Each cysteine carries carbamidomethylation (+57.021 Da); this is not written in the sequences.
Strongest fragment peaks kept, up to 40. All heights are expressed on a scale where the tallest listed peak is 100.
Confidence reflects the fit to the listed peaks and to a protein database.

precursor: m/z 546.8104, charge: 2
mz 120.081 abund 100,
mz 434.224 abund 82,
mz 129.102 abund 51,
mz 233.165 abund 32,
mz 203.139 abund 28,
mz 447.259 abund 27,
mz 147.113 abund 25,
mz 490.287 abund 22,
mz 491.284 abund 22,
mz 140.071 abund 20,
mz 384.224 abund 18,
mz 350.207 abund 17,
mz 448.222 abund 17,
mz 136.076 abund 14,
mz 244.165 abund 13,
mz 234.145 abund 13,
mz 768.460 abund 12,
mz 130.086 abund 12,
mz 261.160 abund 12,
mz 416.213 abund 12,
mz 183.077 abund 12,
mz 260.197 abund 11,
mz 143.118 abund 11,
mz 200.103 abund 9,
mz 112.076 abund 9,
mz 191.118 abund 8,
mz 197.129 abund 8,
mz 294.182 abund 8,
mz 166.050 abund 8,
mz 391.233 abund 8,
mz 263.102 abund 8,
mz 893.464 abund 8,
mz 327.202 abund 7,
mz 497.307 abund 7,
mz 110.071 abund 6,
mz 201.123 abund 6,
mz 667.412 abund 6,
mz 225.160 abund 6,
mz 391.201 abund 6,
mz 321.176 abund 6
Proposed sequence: IFTGLIGPM[Oxidation]K (confidence 45%) / IFTGLIGP[Oxidation]MK (confidence 30%)
Peaks accounted for, taking the likeliest candidate: imm F (120.08), y1-H2O (129.10), a2 (233.17), y1 (147.11), y4-CH4SO (384.22), y4 (448.22), y8-CH4SO (768.46), y1-NH3 (130.09), b2 (261.16), y3-CH4SO (327.20), y5-CH4SO (497.31), y7-CH4SO (667.41), y3 (391.20)

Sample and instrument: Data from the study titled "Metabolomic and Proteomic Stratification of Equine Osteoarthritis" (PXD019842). Taxonomy: Equus caballus. Sample conditions: material: synovial fluid; extract: ProteoMiner depleted. The digesting enzyme was trypsin. Analysis was carried out on Q Exactive.